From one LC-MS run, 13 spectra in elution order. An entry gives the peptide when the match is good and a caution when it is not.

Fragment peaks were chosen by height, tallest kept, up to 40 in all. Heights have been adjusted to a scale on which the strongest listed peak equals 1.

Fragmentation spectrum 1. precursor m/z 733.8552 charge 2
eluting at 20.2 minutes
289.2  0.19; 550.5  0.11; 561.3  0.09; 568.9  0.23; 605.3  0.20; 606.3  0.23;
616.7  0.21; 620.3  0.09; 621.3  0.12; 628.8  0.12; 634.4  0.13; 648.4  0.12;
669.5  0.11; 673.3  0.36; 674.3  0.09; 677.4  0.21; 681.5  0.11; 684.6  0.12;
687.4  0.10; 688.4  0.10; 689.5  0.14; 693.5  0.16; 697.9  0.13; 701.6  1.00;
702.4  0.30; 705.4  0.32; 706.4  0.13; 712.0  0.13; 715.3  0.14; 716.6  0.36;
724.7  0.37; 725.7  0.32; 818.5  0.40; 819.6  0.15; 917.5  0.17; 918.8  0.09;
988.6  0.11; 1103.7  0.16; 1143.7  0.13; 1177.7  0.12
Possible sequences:
1. SM(ox)KDAVLATEDNR via the M+1 peak: very high, 99%
Chemical formula: C58H100N18O24S | Bonds covered: 8 of 12 | Protein's organism: Staphylococcus aureus
Identified fragments: {"289.2": "y2", "616.7": "y11(2+)", "634.4": "y5", "648.4": "b6", "705.4": "y6", "706.4": "y6 iso1", "724.7": "p-H2O(2+)", "818.5": "y7", "819.6": "y7 iso1", "917.5": "y8", "988.6": "y9", "1103.7": "y10", "1177.7": "b11"}

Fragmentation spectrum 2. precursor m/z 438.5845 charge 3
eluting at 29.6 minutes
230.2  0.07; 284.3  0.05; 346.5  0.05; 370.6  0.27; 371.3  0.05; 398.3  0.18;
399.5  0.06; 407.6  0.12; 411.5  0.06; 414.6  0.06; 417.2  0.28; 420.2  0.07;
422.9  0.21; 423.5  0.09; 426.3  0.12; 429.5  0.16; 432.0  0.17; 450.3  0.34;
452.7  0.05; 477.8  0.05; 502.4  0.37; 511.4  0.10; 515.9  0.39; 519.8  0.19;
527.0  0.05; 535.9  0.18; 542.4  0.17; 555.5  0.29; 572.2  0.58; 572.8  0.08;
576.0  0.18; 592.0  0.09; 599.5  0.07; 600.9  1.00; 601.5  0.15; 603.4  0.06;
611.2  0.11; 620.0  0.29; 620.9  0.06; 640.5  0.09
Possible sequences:
1. IGIMPGYIH(cam)KK: low, 50%
2. IGIMPGYIHK(cam)K: very low, 20%
3. something unlisted: very low, 30%
Positional isomers that this scan does not fully resolve.
Identified fragments for the leading candidate: {"284.3": "b3", "423.5": "b8(2+)", "450.3": "y7(2+)", "511.4": "b9-H2O(2+)", "515.9": "y8(2+)", "572.2": "y9(2+)", "600.9": "y10(2+)"}

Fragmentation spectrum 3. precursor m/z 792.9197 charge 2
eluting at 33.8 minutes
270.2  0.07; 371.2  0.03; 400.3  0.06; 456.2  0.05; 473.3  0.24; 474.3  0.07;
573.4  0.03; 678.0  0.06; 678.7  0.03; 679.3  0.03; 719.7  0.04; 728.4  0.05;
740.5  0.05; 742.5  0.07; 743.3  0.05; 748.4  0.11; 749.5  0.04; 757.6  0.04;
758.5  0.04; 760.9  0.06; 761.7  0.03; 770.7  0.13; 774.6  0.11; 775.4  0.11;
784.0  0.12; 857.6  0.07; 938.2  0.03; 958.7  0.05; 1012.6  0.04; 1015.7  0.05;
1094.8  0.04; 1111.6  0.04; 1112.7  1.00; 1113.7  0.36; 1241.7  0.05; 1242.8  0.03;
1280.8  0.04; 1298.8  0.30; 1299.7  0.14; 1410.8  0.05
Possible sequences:
1. TK(cam)GEPGTGNIVEAVR: very low, 35%
2. (cam)-TKGEPGTGNIVEAVR: very low, 35%
3. something unlisted: very low, 30%
Positional isomers that this scan does not fully resolve.
Identified fragments for the leading candidate: {"270.2": "b2-NH3", "456.2": "b4-NH3", "473.3": "b4", "474.3": "y4", "573.4": "y5", "728.4": "b7", "742.5": "y14(2+)", "784.0": "p-H2O(2+)", "857.6": "y8", "958.7": "y9", "1012.6": "b10", "1015.7": "y10", "1111.6": "b11", "1112.7": "y11", "1113.7": "y11 iso1", "1241.7": "y12", "1242.8": "y12 iso1", "1280.8": "y13-H2O", "1298.8": "y13", "1299.7": "y13 iso1", "1410.8": "b14"}

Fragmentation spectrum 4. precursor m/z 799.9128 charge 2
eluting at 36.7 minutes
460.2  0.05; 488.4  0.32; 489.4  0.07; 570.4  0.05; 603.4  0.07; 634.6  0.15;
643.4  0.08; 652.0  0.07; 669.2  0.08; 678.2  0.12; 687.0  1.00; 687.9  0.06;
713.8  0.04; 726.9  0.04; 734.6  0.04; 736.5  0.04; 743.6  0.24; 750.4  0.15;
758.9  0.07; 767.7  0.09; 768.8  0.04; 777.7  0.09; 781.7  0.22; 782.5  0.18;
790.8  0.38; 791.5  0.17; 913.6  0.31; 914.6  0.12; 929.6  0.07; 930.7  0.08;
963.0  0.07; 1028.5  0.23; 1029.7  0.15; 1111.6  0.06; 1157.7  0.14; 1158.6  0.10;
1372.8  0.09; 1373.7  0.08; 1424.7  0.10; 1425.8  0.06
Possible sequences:
1. ILSQEDYFDK(cam)KR: low, 40%
2. ILSQEDYFDKK(cam)R: very low, 35%
3. something unlisted: very low, 25%
Positional isomers that this scan does not fully resolve.
Identified fragments for the leading candidate: {"488.4": "y3", "489.4": "y3 iso1", "570.4": "y8-H2O(2+)", "603.4": "y4", "634.6": "y9-H2O(2+)", "643.4": "y9(2+)", "669.2": "b6-NH3", "687.0": "y10(2+)", "734.6": "y11-H2O(2+)", "743.6": "y11(2+)", "750.4": "y5", "790.8": "p-H2O(2+)", "913.6": "y6", "914.6": "y6 iso1", "1028.5": "y7", "1029.7": "y7 iso1", "1111.6": "b9", "1157.7": "y8", "1158.6": "y8 iso1", "1372.8": "y10", "1373.7": "y10 iso1", "1424.7": "b11", "1425.8": "b11 iso1"}

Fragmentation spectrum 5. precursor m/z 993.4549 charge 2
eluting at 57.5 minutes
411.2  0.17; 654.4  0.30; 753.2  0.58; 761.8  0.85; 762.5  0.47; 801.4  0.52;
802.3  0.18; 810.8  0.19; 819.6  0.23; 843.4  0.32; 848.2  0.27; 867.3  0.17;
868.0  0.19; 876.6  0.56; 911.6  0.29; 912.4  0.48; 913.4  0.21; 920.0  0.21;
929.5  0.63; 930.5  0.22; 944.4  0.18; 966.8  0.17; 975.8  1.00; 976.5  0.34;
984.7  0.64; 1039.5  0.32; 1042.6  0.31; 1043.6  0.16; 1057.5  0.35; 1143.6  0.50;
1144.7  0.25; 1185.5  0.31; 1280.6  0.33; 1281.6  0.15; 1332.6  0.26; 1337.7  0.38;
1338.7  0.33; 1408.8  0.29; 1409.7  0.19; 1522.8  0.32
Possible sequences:
1. FSGGN(deam)NAGHTIQFGGETYK: high, 95%
Chemical formula: C87H124N24O30 | Precursor mass error: +1.9 ppm | Bonds covered: 14 of 18 | Protein's organism: Staphylococcus aureus
Identified fragments: {"411.2": "y3", "654.4": "y6", "761.8": "y14(2+)", "801.4": "y7", "802.3": "y7 iso1", "819.6": "y15(2+)", "843.4": "b9", "848.2": "y16(2+)", "876.6": "y17(2+)", "912.4": "y8-NH3", "913.4": "y8-NH3 iso1", "920.0": "y18(2+)", "929.5": "y8", "930.5": "y8 iso1", "944.4": "b10", "984.7": "p-H2O(2+)", "1042.6": "y9", "1043.6": "y9 iso1", "1057.5": "b11", "1143.6": "y10", "1144.7": "y10 iso1", "1185.5": "b12", "1280.6": "y11", "1281.6": "y11 iso1", "1332.6": "b13", "1337.7": "y12", "1338.7": "y12 iso1", "1408.8": "y13", "1409.7": "y13 iso1", "1522.8": "y14"}

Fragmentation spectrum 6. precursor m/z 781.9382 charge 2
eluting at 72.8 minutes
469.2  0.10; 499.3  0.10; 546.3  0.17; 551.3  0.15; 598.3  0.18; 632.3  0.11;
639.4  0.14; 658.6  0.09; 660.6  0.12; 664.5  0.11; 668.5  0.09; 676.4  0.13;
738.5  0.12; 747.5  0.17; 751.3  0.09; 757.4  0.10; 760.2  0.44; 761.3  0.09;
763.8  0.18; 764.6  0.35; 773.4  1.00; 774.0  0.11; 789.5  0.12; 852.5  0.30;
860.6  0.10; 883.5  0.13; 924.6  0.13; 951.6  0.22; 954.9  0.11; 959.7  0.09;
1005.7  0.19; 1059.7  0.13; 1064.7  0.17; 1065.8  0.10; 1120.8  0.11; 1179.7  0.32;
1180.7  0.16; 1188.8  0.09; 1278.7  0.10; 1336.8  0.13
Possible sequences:
1. (cam)-LNVDLVNVHAAGGVK: low, 60%
2. something unlisted: low, 40%
Identified fragments: {"499.3": "b4", "639.4": "y7", "738.5": "y8", "773.4": "p-H2O(2+)", "852.5": "y9", "924.6": "b8", "951.6": "y10", "1064.7": "y11", "1065.8": "y11 iso1", "1179.7": "y12", "1180.7": "y12 iso1", "1278.7": "y13"}

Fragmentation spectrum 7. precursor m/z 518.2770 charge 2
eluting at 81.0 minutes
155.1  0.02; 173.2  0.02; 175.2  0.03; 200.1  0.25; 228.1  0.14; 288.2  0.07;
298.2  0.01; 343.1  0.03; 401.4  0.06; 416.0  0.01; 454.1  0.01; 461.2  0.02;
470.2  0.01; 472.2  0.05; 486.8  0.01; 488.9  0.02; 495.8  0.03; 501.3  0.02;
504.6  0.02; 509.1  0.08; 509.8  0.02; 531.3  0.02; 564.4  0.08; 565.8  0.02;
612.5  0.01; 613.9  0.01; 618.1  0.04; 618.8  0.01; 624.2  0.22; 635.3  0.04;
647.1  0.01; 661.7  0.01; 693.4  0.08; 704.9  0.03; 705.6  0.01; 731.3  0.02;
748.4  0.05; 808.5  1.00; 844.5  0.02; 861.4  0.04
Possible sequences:
1. (cam)-GIDEYLIR: moderate, 75%
2. something unlisted: very low, 25%
Identified fragments: {"175.2": "y1", "200.1": "a2", "228.1": "b2", "288.2": "y2", "343.1": "b3", "401.4": "y3", "472.2": "b4", "509.1": "p-H2O(2+)", "564.4": "y4", "635.3": "b5", "693.4": "y5", "748.4": "b6", "808.5": "y6", "861.4": "b7"}

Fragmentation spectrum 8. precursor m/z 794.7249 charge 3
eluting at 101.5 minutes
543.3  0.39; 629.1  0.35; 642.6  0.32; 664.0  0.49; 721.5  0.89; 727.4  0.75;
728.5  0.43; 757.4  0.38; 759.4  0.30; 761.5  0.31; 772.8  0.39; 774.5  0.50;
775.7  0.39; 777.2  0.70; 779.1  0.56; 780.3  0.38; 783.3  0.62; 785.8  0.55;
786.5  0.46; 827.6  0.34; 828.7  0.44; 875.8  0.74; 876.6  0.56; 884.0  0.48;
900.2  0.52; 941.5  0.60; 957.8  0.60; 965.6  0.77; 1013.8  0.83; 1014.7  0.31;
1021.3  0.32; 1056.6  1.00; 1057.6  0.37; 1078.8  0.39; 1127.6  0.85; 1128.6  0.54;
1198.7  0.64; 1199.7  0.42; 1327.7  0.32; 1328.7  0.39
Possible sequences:
1. (cam)-GNKADVDKAVEAADDVYLEFR: moderate, 65%
2. something unlisted: very low, 35%
Identified fragments: {"543.3": "b5", "642.6": "b6", "664.0": "b13(2+)", "721.5": "b14(2+)", "727.4": "y5", "728.5": "y5 iso1", "757.4": "b7", "779.1": "b15(2+)", "828.7": "b16(2+)", "941.5": "y7", "1013.8": "y18(2+)", "1056.6": "y8", "1057.6": "y8 iso1", "1127.6": "y9", "1128.6": "y9 iso1", "1198.7": "y10", "1199.7": "y10 iso1", "1327.7": "y11"}

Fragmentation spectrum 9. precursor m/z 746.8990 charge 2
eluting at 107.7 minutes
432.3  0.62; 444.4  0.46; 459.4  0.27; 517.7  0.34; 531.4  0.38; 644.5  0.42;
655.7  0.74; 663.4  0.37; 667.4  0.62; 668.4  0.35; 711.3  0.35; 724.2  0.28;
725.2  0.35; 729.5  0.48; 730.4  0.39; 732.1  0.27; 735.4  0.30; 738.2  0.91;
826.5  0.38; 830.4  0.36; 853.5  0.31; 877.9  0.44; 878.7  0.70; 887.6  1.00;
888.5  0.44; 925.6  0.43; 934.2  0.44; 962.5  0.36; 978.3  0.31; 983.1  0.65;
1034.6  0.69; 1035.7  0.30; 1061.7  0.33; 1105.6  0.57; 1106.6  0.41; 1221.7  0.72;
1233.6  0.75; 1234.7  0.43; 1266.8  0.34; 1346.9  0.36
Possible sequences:
1. M(ox)PIE(-h2o)VVYGFAQLK: moderate, 70%
2. MP(ox)IE(-h2o)VVYGFAQLK: very low, 10%
3. something unlisted: very low, 20%
Positional isomers that this scan does not fully resolve.
Identified fragments for the leading candidate: {"459.4": "y4", "663.4": "y6", "667.4": "b6", "668.4": "b6 iso1", "738.2": "p-H2O(2+)", "826.5": "y7", "830.4": "b7", "925.6": "y8", "1034.6": "b9", "1035.7": "b9 iso1", "1105.6": "b10", "1106.6": "b10 iso1", "1233.6": "b11", "1234.7": "b11 iso1"}

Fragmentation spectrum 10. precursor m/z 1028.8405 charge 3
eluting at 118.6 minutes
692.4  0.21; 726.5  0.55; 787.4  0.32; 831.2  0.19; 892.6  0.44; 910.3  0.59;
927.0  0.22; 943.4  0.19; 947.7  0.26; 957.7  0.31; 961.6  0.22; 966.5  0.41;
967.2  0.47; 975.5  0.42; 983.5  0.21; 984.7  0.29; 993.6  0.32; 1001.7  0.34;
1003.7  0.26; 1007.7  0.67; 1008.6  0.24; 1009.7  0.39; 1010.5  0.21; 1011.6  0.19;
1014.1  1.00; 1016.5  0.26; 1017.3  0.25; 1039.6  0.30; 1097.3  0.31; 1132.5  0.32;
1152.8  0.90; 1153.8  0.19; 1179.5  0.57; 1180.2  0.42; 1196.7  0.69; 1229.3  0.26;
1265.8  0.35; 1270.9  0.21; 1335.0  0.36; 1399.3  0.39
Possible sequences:
1. TYIFGHKN(deam)PDTDAISSAIIM(ox)AEFEQLR: low, 60%
2. TYIFGHKNPDTDAISSAIIM(ox)AEFEQLR via the M+1 peak: very low, 30%
Either deamidation, or the instrument picked a heavier isotope.
Protein's organism: Staphylococcus aureus
Identified fragments for the leading candidate: {"692.4": "y5", "892.6": "y7", "967.2": "b18(2+)", "1039.6": "y8", "1097.3": "b20(2+)", "1132.5": "b21(2+)", "1152.8": "y9", "1153.8": "y9 iso1", "1265.8": "y10", "1270.9": "b23(2+)", "1399.3": "b25(2+)"}

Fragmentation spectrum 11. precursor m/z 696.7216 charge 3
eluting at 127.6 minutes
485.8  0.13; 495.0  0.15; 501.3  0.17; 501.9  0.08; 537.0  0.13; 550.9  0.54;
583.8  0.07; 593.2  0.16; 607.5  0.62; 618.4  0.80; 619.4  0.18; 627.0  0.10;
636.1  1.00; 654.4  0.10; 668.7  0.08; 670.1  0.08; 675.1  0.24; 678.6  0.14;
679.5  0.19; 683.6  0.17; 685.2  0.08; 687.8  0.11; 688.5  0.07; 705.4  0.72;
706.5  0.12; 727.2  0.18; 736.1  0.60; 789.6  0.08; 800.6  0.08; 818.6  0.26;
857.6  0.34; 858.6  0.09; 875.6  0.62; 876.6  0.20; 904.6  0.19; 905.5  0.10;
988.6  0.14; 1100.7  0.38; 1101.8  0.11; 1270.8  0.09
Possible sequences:
1. (cam)-IFKETIDPVIGLSPFQAR: very low, 30%
2. IFKETID(cam)PVIGLSPFQAR: very low, 15%
3. IFK(cam)ETIDPVIGLSPFQAR: very low, 15%
4. IFKE(cam)TIDPVIGLSPFQAR: very low, 5%
5. something unlisted: very low, 35%
Positional isomers that this scan does not fully resolve.
Identified fragments for the leading candidate: {"485.8": "y9-H2O(2+)", "495.0": "y9(2+)", "501.3": "b8(2+)", "550.9": "b9(2+)", "583.8": "y11-H2O(2+)", "593.2": "y11(2+)", "607.5": "b10(2+)", "618.4": "y5", "619.4": "y5 iso1", "627.0": "b11-H2O(2+)", "636.1": "b11(2+)", "683.6": "b12-H2O(2+)", "688.5": "y6-NH3", "705.4": "y6", "706.5": "y6 iso1", "727.2": "b13-H2O(2+)", "736.1": "b13(2+)", "789.6": "b6", "800.6": "y7-H2O", "818.6": "y7", "875.6": "y8", "876.6": "y8 iso1", "904.6": "b7", "905.5": "b7 iso1", "988.6": "y9", "1100.7": "b9", "1101.8": "b9 iso1", "1270.8": "b11"}

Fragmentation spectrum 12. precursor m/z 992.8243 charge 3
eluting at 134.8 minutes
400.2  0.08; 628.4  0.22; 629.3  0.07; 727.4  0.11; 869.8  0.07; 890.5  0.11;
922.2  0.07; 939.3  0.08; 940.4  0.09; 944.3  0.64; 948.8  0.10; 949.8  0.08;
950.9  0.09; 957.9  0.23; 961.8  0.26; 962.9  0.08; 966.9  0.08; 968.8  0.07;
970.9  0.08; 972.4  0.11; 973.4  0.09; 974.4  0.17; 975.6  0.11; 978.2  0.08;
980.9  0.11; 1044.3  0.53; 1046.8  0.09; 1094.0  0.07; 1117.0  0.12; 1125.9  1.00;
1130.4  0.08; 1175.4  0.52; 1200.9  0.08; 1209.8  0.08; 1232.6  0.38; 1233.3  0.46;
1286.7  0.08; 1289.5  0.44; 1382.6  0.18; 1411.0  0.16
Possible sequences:
1. (cam)-VGGELDVYTVPELEEVLTPM(ox)RQDGTR: very low, 20%
2. (cam)-VGGELDVYTVP(ox)ELEEVLTPMRQDGTR: very low, 10%
3. something unlisted: moderate, 70%
Positional isomers that this scan does not fully resolve.
Identified fragments for the leading candidate: {"400.2": "b4", "628.4": "b6", "629.3": "b6 iso1", "727.4": "b7", "890.5": "b8", "922.2": "y24(3+)", "944.3": "y16(2+)", "950.9": "b17(2+)", "1044.3": "y18(2+)", "1125.9": "y19(2+)", "1175.4": "y20(2+)", "1232.6": "y21(2+)", "1289.5": "y22(2+) or y11", "1382.6": "y24(2+)", "1411.0": "y25(2+)"}

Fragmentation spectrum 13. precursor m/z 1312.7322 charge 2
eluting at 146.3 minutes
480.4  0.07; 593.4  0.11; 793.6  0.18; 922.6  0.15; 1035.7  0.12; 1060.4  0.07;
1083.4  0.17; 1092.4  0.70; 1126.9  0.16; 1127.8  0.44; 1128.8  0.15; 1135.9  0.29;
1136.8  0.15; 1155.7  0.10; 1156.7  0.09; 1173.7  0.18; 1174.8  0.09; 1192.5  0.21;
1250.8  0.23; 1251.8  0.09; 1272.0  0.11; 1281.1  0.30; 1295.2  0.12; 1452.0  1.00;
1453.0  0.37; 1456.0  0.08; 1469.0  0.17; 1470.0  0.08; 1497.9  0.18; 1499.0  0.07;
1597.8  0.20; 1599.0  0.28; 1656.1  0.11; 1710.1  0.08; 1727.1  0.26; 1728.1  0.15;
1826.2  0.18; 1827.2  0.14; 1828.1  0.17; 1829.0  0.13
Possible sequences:
1. GIDSLLSIVQM(ox)PGGIPVATTAIGAAGAK: very low, 30%
2. GLDSLLSIVQM(ox)PGGIPVATTAIGAAGAK: very low, 30%
3. something unlisted: low, 40%
The sequence fits with Ile and with Leu.
Identified fragments for the leading candidate: {"1126.9": "y24(2+)", "1127.8": "y13", "1128.8": "y13 iso1", "1155.7": "b11-H2O", "1173.7": "b11", "1174.8": "b11 iso1", "1452.0": "y17", "1453.0": "y17 iso1", "1497.9": "b15", "1499.0": "b15 iso1", "1599.0": "y18", "1710.1": "y19-NH3", "1727.1": "y19", "1728.1": "y19 iso1", "1826.2": "y20", "1827.2": "y20 iso1"}

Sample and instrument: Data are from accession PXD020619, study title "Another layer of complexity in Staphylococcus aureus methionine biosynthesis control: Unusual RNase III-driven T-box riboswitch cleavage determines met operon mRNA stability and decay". Species: Staphylococcus aureus subsp. aureus str. Newman. Protein cleavage by trypsin. Fragmented by CID. Fragment m/z values are accurate only to about 0.5.